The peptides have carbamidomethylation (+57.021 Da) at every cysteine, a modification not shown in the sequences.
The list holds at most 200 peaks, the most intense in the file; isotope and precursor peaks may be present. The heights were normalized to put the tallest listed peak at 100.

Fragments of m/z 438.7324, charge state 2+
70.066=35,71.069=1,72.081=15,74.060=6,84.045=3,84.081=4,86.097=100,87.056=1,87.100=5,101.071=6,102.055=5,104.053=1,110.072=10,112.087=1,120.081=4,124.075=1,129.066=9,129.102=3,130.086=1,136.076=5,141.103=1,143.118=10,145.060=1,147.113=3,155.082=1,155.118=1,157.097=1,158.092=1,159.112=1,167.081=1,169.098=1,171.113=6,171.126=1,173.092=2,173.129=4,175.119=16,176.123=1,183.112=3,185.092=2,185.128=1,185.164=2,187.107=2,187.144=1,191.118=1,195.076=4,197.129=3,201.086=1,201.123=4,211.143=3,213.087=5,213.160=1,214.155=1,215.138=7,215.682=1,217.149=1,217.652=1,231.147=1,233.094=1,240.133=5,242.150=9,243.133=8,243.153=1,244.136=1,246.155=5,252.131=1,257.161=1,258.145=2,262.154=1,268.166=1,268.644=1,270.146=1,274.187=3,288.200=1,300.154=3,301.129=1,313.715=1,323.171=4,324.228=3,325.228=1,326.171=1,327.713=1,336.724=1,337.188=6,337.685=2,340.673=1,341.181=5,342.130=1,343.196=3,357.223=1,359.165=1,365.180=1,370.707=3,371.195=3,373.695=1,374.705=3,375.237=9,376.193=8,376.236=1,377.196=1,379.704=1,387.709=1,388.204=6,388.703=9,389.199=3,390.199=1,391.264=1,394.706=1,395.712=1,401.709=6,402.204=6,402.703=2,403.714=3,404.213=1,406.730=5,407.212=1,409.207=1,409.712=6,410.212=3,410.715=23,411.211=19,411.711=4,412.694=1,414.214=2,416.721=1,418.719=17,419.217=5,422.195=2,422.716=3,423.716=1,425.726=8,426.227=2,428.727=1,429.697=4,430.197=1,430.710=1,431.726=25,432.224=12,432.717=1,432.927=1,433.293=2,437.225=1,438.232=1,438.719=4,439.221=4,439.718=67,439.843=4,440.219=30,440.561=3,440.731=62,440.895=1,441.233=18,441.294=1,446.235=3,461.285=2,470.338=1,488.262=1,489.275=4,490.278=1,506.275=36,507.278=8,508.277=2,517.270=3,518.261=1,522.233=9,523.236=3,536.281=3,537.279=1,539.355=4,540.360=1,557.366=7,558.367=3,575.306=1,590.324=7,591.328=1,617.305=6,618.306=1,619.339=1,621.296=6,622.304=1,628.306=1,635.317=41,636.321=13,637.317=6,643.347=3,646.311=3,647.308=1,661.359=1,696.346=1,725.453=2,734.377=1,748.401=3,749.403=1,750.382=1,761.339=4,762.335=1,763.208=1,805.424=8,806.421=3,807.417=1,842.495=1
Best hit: AGLEMTVR, 0.99
Chemical formula: C36H65N11O12S
Share of listed intensity explained: 33%
Bond coverage: 7 of 7
Protein match: Enoyl-[acyl-carrier-protein] reductase [NADH] FabI (fabI, P73016)
Residues: 166-173
Residues whose order the peaks leave open: none
Ions assigned: imm. L/I (86.097), y5 (635.317), y4 (506.275), y1 (175.119), imm. V (72.081), y5 iso1 (636.321), y3 (375.237), b2 (129.066), b3 (242.150), y4 iso1 (507.278), y7 (805.424), imm. T (74.060), y5-H2O (617.305), a2 (101.071), imm. L/I iso1 (87.100), imm. E (102.055), y6 (748.401), b4 (371.195), y2 (274.187), int GLE (300.154), y7 iso1 (806.421), a4 (343.196), y6++ (374.705), imm. E-H2O (84.045), y4 iso2 (508.277), y6 iso1 (749.403), imm. M (104.053), y1-NH3 (158.092), a3 (214.155), y1 iso1 (176.123), y7-NH3++ (394.706), y4-H2O (488.262), y5-H2O iso1 (618.306), imm. R-NH3 (112.087), y3-H2O (357.223), b3 iso1 (243.153), y2-NH3 (257.161)

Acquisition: The sample analysed here came from Synechocystis sp. PCC 6803 substr. GT-S. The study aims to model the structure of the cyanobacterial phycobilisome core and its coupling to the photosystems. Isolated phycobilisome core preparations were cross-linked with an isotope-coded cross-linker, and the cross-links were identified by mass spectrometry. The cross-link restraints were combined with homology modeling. Sample details: treatment: BS3 chemical cross-linking. Enzyme: trypsin. Instrument used: Q Exactive HF.